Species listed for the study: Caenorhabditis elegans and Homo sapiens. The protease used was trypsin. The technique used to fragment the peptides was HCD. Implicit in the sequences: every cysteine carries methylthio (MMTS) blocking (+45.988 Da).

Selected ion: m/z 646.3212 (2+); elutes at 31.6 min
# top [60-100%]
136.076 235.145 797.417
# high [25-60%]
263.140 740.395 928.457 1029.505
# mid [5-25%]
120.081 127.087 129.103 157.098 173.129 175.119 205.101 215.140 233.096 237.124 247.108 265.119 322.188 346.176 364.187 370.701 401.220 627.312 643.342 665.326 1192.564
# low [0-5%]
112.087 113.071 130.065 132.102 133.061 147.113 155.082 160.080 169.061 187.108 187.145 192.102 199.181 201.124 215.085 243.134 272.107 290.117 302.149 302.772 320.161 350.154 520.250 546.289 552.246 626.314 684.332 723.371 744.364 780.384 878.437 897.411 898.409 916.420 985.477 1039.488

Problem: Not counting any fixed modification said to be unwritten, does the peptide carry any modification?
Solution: No, none.

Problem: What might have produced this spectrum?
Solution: VYTMGPPREEL (0.99)

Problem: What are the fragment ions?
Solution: 136.076 -> immonium Y, 797.417 -> y7, 235.145 -> a2, 1029.505 -> y9, 740.395 -> y6, 928.457 -> y8, 263.140 -> b2, 205.101 -> int(TM-CO), 364.187 -> b3, 346.176 -> b3-H2O, 643.342 -> y5, 265.119 -> int(YT), 233.096 -> int(TM), 127.087 -> int(GP-CO), 370.701 -> y6^2, 247.108 -> int(YT-H2O), 237.124 -> int(YT-CO), 1192.564 -> y10, 243.134 -> y2-H2O, 290.117 -> int(TMG), 780.384 -> y7-NH3, 723.371 -> y6-NH3, 155.082 -> int(GP), 546.289 -> y4, 272.107 -> int(TMG-H2O), 215.085 -> int(TM-H2O), 132.102 -> y1, 552.246 -> b5, 112.087 -> immonium R-NH3, 626.314 -> y5-NH3

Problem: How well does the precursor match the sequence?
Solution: theoretical_mz=646.3212; error=0.0 ppm.

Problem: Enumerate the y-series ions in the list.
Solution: y1, y4, y5, y6, y7, y8, y9 and y10.

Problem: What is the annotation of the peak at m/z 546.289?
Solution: The peak at m/z 546.289 is y4: the last 4 residues (REEL), charge 1+.